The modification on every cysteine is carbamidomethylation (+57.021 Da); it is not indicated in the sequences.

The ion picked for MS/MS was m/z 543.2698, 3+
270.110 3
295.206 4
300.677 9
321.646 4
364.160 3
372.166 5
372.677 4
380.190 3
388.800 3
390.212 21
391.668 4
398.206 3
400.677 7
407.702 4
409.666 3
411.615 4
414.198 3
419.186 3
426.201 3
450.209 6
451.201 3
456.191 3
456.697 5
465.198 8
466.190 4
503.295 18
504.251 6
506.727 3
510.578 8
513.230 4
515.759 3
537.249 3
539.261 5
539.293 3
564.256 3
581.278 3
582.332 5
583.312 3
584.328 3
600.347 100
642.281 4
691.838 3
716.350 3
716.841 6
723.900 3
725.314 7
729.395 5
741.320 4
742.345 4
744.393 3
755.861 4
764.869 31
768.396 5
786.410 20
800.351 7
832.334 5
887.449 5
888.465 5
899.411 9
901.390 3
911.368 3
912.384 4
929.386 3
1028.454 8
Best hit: VPGKDDETGEPLSQR, firm, 99%
Modified residues: none; Share of listed intensity explained: 55%; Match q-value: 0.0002; Observed mass: 1626.788 Da
Identified fragments:
y5^2+: 300.677
y3: 390.212
internal-PGKD: 398.206
b9^2+: 450.209
y4: 503.295
internal-PGKDD: 513.230
y5-18: 582.332
y5: 600.347
y6: 729.395
y14-18^2+: 755.861
y14^2+: 764.869
y7-18: 768.396
y7: 786.410
b9: 899.411
b10: 1028.454

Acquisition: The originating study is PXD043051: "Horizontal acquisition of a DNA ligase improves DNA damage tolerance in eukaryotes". Species of origin: Adineta vaga. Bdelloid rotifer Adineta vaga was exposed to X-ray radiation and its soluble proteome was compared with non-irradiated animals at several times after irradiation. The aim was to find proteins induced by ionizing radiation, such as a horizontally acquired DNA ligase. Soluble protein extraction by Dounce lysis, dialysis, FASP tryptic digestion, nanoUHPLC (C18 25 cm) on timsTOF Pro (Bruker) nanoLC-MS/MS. Sample details: material: whole animal soluble protein extract. The peptides come from proteins digested with trypsin. The experiment used timsTOF Pro as its mass spectrometer.